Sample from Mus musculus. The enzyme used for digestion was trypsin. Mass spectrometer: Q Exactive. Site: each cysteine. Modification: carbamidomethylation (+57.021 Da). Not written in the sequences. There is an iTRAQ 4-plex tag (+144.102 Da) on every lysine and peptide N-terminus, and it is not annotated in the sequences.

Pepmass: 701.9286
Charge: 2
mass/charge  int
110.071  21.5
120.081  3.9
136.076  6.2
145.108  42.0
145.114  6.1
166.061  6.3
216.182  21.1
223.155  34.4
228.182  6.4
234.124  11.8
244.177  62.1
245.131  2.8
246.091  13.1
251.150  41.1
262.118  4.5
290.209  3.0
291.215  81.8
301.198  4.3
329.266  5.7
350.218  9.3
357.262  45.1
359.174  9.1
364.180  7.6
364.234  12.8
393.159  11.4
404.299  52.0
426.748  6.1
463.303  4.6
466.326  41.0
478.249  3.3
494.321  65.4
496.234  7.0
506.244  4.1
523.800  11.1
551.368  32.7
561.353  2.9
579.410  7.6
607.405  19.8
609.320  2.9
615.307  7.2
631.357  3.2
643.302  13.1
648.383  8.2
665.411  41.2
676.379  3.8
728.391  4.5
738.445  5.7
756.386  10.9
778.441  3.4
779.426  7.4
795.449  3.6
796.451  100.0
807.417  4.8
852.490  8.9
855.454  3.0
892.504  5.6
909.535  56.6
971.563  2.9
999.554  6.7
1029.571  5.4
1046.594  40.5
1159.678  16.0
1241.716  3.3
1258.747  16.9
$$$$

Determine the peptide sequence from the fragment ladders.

With a charge of 2+, the precursor at m/z 701.9286 amounts to 1401.843 Da as a neutral molecule.

y-ion ladder, read starting at the C-terminus, from H2O plus a proton (19.018):
y1 291.215: +272.197 = K(+144.10)
y2 404.299: +113.084 = L/I
y3 551.368: +147.069 = F
y4 665.411: +114.043 = N
y5 796.451: +131.040 = M
y6 909.535: +113.084 = L/I
y7 1046.594: +137.059 = H
y8 1159.678: +113.084 = L/I
Between the last y ion and the whole peptide (MH+): 243.17 = V with the terminal +144.10

Here is the b series, read from the N-terminus and starting from a proton (1.007):
b1 244.177: +243.170 = V with the terminal +144.10
b2 357.262: +113.085 = L/I
b3 494.321: +137.059 = H
b4 607.405: +113.084 = L/I
b5 738.445: +131.040 = M
b6 852.490: +114.045 = N
b7 999.554: +147.064 = F
How far from the last b ion to MH+ minus water? 385.29 = a gap, perhaps K(+144.10) + L/I

We match the spectrum to VIHIMNFLK, calculated mass 1401.841 Da. The ladders do not distinguish L from I.

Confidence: 0.99
Annotation: 796.451 is y5; 291.215 is y1; 494.321 is b3; 244.177 is b1; 909.535 is y6; 404.299 is y2; 357.262 is b2; 145.108 is intact tag; 665.411 is y4; 251.150 is int(IH); 466.326 is a3; 1046.594 is y7; 223.155 is int(IH-CO); 551.368 is y3; 110.071 is immonium H; 216.182 is a1; 607.405 is b4; 1159.678 is y8; 246.091 is int(MN); 364.234 is int(IHI); 234.124 is int(NF-CO); 393.159 is int(MNF); 523.800 is y7++; 359.174 is int(IMN); 852.490 is b6; 648.383 is y4-NH3; 579.410 is a4; 779.426 is y5-NH3; 496.234 is int(HIMN); 999.554 is b7; 426.748 is b6++; 738.445 is b5; 329.266 is a2; 892.504 is y6-NH3; 1029.571 is y7-NH3; 262.118 is int(NF); 506.244 is int(IMNF); 120.081 is immonium F; 971.563 is a7; 245.131 is int(IM)